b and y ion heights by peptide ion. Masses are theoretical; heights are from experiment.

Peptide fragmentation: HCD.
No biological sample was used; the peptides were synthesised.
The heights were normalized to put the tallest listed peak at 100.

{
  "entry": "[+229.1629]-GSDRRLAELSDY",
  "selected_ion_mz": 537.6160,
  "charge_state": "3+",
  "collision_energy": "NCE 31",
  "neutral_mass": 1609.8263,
  "peak_list": [[182.081, 61, "y(1)"], [297.108, 28, "y(2)"], [401.230, 11, "b(5)++"], [489.251, 100, "b(3)"], [493.291, 6, "b(7)++"], [557.812, 44, "b(8)++"], [561.799, 78, "y(9)++"], [614.354, 22, "b(9)++"], [657.870, 22, "b(10)++"], [715.383, 78, "b(11)++"]]
}

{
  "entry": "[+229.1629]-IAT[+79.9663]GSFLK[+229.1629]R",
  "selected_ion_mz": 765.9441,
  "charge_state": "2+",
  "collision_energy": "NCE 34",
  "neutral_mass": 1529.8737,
  "peak_list": [[175.119, 53, "y(1)"], [343.254, 93, "b(1)"], [396.768, 2, "y(4)++"], [414.291, 56, "b(2)"], [468.795, 29, "y(6)++"], [532.377, 10, "y(2)"], [595.305, 4, "b(3)"], [645.461, 7, "y(3)"], [678.888, 7, "b(8)++"], [792.529, 10, "y(4)"], [879.561, 6, "y(5)"], [936.583, 100, "y(6)"]]
}

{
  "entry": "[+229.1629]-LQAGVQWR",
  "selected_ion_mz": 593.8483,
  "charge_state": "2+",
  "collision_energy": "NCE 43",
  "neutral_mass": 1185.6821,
  "peak_list": [[175.119, 78, "y(1)"], [343.254, 49, "b(1)"], [361.198, 18, "y(2)"], [471.313, 51, "b(2)"], [489.257, 7, "y(3)"], [542.350, 26, "b(3)"], [588.325, 2, "y(4)"], [599.371, 100, "b(4)"], [645.347, 10, "y(5)"], [698.440, 31, "b(5)"], [716.384, 14, "y(6)"], [826.498, 13, "b(6)"], [844.442, 17, "y(7)"]]
}

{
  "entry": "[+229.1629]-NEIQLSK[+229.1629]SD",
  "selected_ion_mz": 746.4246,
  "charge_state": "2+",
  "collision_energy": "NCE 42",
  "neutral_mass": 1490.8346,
  "peak_list": [[344.213, 42, "b(1)"], [473.256, 100, "b(2)"], [578.335, 16, "y(3)"], [586.340, 44, "b(3)"], [636.390, 7, "b(7)++"], [665.367, 33, "y(4)"], [679.906, 3, "b(8)++"], [714.398, 71, "b(4)"], [778.451, 22, "y(5)"], [827.482, 20, "b(5)"], [906.509, 14, "y(6)"], [914.514, 10, "b(6)"], [1019.593, 8, "y(7)"], [1148.636, 4, "y(8)"]]
}

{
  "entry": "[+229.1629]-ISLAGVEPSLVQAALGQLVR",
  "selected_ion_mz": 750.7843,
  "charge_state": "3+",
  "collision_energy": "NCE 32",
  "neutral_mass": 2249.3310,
  "peak_list": [[175.119, 14, "y(1)"], [274.187, 7, "y(2)"], [343.254, 6, "b(1)"], [387.271, 4, "y(3)"], [515.330, 6, "y(4)"], [543.370, 3, "b(3)"], [572.352, 47, "y(5)"], [614.407, 10, "b(4)"], [671.429, 30, "b(5)"], [685.436, 22, "y(6)"], [756.473, 44, "y(7)"], [770.497, 45, "b(6)"], [827.510, 50, "y(8)"], [899.540, 100, "b(7)"], [955.568, 52, "y(9)"], [1054.637, 27, "y(10)"], [1083.625, 17, "b(9)"], [1167.721, 4, "y(11)"], [1196.709, 14, "b(10)"], [1254.753, 4, "y(12)"], [1295.777, 12, "b(11)"], [1351.806, 12, "y(13)"]]
}

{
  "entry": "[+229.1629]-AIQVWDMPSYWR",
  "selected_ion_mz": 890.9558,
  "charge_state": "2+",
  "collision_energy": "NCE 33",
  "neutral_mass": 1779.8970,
  "peak_list": [[175.119, 26, "y(1)"], [301.207, 67, "b(1)"], [361.198, 6, "y(2)"], [414.291, 45, "b(2)"], [524.262, 4, "y(3)"], [542.350, 53, "b(3)"], [611.294, 2, "y(4)"], [641.418, 38, "b(4)"], [708.346, 17, "y(5)"], [827.498, 8, "b(5)"], [839.387, 100, "y(6)"], [942.525, 58, "b(6)"], [954.414, 7, "y(7)"], [1073.565, 15, "b(7)"], [1140.493, 15, "y(8)"], [1239.562, 11, "y(9)"], [1257.650, 2, "b(9)"], [1367.620, 8, "y(10)"], [1480.704, 6, "y(11)"]]
}

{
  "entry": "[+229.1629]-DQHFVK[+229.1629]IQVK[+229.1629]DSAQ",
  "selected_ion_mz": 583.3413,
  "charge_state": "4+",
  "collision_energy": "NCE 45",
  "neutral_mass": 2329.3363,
  "peak_list": [[147.076, 34, "y(1)"], [218.114, 7, "y(2)"], [305.661, 60, "b(3)++"], [345.197, 79, "b(1)"], [379.195, 22, "b(4)++"], [405.241, 18, "b(6)+++"], [428.729, 6, "b(5)++"], [442.936, 5, "b(7)+++"], [473.256, 100, "b(2)"], [607.358, 12, "b(6)++"], [610.315, 63, "b(3)"], [663.900, 4, "b(7)++"], [676.073, 9, "b(11)+++"], [727.930, 6, "b(8)++"], [737.953, 5, "y(9)++"], [757.383, 12, "b(4)"], [777.430, 11, "y(5)"], [787.488, 4, "y(10)++"], [856.451, 4, "b(5)"], [876.499, 7, "y(6)"], [1004.557, 4, "y(7)"]]
}

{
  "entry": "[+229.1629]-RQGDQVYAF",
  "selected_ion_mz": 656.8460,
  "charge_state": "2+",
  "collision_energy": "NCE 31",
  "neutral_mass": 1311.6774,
  "peak_list": [[166.086, 15, "y(1)"], [237.123, 13, "y(2)"], [343.693, 62, "b(4)++"], [386.271, 3, "b(1)"], [400.187, 4, "y(3)"], [407.722, 37, "b(5)++"], [457.256, 50, "b(6)++"], [514.330, 1, "b(2)"], [538.788, 100, "b(7)++"], [574.307, 60, "b(8)++"], [627.314, 2, "y(5)"], [686.378, 30, "b(4)"], [814.437, 19, "b(5)"], [913.505, 29, "b(6)"], [1076.569, 13, "b(7)"], [1147.606, 6, "b(8)"]]
}

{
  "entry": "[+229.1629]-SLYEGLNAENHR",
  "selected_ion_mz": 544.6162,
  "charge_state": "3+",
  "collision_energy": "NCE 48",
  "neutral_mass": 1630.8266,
  "peak_list": [[156.593, 1, "y(2)++"], [175.119, 45, "y(1)"], [213.614, 1, "y(3)++"], [312.178, 15, "y(2)"], [313.654, 1, "y(5)++"], [317.202, 80, "b(1)"], [426.221, 20, "y(3)"], [427.217, 4, "y(7)++"], [430.286, 100, "b(2)"], [555.263, 11, "y(4)"], [593.350, 48, "b(3)"], [626.300, 13, "y(5)"], [722.392, 23, "b(4)"], [740.343, 12, "y(6)"], [779.414, 26, "b(5)"], [910.449, 1, "y(8)"]]
}